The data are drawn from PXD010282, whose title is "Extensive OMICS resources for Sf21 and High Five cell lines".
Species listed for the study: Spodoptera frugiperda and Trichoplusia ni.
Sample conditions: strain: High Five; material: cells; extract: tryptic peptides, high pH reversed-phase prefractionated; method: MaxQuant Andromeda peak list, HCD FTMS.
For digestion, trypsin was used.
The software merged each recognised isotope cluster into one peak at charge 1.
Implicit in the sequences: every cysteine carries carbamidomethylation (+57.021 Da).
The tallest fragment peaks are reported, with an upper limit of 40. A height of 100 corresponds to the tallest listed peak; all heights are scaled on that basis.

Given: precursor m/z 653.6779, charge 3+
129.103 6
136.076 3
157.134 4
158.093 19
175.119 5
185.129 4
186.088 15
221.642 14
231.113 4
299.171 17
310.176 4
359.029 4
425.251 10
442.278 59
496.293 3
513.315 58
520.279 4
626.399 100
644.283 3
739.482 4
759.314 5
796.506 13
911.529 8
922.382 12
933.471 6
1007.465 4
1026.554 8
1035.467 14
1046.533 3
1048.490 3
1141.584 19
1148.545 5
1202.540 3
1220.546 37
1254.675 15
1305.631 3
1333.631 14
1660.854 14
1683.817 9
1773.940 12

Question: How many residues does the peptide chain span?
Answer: Number of residues: 18.

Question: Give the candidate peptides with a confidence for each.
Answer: NALYDKLDDDGIIAPGIR
ID confidence: firm, 99%

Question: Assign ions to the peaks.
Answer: {"y6": 626.399, "y4": 442.278, "y5": 513.315, "b11": 1220.546, "a2": 158.093, "y11": 1141.584, "b3": 299.171, "y12": 1254.675, "b2": 186.088, "y15": 1660.854, "b12": 1333.631, "y4^2": 221.642, "y8": 796.506, "y16": 1773.940, "y4-NH3": 425.251, "y10": 1026.554, "y9": 911.529, "b8": 933.471, "y1": 175.119, "y7": 739.482, "int. LYDK": 520.279, "int. AL-CO": 157.134, "int. AL": 185.129, "b11-H2O": 1202.540, "a12": 1305.631, "immonium Y": 136.076, "y5-NH3": 496.293, "b9": 1048.490}